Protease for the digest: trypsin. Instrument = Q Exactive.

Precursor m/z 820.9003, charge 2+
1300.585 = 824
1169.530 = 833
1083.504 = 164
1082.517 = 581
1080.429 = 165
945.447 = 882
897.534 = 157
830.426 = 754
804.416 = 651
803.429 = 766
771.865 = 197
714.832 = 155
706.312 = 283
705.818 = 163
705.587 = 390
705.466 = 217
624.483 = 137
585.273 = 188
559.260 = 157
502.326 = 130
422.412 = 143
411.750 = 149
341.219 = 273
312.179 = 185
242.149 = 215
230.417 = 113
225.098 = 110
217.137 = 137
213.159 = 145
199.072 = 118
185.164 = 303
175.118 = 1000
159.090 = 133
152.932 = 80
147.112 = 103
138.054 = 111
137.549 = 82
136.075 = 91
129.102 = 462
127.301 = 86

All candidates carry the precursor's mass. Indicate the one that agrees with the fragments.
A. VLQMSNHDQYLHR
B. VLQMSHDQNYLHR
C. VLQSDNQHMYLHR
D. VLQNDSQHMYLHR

VLQMSHDQNYLHR, candidate B. Matched fragment ions of the b and y series: 9 for A, 11 for B, 6 for C and 6 for D.

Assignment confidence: very strong, 99%
Ions assigned:
- 175.118: y1
- 312.179: y2
- 830.426: y6
- 945.447: y7
- 1082.517: y8
- 1169.530: y9
- 585.273: y9++
- 1300.585: y10
- 714.832: y11++
- 213.159: b2
- 341.219: b3
- 705.818: y11-H2O++
- 706.312: y11-NH3++
- 185.164: a2
- 225.098: internal SH
- 242.149: internal LQ
- 136.075: immonium Y